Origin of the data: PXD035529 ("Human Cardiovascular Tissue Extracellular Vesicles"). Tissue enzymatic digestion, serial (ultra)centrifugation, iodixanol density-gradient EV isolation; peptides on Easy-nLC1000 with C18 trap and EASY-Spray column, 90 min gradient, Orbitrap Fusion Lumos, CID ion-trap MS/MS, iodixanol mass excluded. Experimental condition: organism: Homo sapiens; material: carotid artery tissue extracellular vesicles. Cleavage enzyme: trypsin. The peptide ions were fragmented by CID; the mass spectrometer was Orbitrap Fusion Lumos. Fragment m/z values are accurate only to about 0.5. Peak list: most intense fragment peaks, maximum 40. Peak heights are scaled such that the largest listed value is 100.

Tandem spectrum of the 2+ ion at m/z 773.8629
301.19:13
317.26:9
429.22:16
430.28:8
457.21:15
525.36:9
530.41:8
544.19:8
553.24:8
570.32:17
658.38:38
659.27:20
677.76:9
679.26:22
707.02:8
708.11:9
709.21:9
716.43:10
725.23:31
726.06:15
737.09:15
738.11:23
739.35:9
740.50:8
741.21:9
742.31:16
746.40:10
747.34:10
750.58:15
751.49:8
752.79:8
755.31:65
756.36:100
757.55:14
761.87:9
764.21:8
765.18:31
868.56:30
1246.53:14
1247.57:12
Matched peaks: 301.19 (y3), 429.22 (y4), 530.41 (y5), 679.26 (b7), 765.18 (prec-H2O²⁺), 868.56 (y8), 1246.53 (b12), 1247.57 (b12 13C)
Assignment: M(+31.99)ADSGGQPQLTQPGK
Est. probability: 35%
Other candidates: none close